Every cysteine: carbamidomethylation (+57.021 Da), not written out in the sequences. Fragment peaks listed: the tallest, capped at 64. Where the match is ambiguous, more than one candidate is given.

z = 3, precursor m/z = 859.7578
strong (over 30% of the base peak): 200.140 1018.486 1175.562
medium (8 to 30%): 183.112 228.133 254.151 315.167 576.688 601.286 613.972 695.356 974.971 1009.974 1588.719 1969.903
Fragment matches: y16++ = 974.971, y17++ +S = 1018.486, y20++ +NSI = 1175.562, b2 +NL = 228.133, y17-NH3++ = 1009.974, a2 = 200.140, internal LNS = 315.167
Leading candidate: NLNSISTEITDMQDRLNTIENR (0.60)
Neutral mass: 2576.252 Da

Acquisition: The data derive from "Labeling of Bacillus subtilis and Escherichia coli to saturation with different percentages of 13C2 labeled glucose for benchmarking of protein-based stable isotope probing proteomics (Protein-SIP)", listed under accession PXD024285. Species listed for the study: Escherichia coli and Bacillus subtilis subsp. subtilis 6051-HGW. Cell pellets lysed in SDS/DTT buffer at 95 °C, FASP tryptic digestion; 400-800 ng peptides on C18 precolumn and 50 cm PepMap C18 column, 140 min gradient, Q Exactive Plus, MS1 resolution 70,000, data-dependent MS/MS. The sample: strain: ATCC 6051; material: cells; medium: Bacillus minimal medium with glucose; treatment: glucose-2-13C labeling; dose: 0% 13C2 glucose (natural abundance). Digestion protease: trypsin. Instrument: Q Exactive Plus; fragmentation: HCD.